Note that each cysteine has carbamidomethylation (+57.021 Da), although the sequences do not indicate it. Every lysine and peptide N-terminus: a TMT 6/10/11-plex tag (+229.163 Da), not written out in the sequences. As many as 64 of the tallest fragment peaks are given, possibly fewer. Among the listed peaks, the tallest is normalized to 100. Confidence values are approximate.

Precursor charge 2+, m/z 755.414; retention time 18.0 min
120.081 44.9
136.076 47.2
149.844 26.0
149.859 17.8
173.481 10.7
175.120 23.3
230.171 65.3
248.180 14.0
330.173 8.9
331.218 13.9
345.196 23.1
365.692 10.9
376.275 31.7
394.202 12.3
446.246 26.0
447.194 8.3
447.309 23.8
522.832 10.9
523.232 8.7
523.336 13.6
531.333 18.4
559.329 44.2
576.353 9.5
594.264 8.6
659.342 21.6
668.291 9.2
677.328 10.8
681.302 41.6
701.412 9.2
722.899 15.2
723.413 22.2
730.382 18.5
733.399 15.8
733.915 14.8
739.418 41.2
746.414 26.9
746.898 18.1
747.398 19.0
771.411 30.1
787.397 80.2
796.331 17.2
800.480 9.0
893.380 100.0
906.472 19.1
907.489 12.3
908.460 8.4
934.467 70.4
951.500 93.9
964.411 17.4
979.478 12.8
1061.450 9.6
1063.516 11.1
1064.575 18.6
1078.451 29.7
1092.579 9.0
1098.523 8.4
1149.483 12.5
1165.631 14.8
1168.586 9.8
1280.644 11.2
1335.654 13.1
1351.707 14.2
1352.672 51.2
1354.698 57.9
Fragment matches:
376.275 → y1
447.309 → y2
576.353 → y3
739.418 → y4
951.500 → y6
1064.575 → y7
1165.631 → y8
345.196 → b1
446.246 → b2
559.329 → b3
771.411 → b5
934.467 → b6
1063.516 → b7
531.333 → a3
906.472 → a6
746.414 → precursor-H2O++
746.898 → precursor-NH3++
136.076 → immonium Y
230.171 → cleaved tag
747.398 → precursor-NH3++ iso1
Proposed sequence: DTLPDYEAK (confident)
Modifications: only the fixed ones; Monoisotopic mass: 1508.8128 Da; Explained intensity: 42%; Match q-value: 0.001; Protein: Acireductone dioxygenase (CHLRE_12g542850v5, A8IY04); Location: 94-102; Species: Chlamydomonas reinhardtii; Neutral mass: 1508.813 Da

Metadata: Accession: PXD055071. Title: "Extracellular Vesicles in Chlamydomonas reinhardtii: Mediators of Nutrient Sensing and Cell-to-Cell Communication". The sample originates from Chlamydomonas reinhardtii. Conditions of this sample: material: extracellular vesicles from culture medium. Enzymatic digestion was performed using trypsin. MS/MS on Orbitrap Fusion, fragmentation by HCD.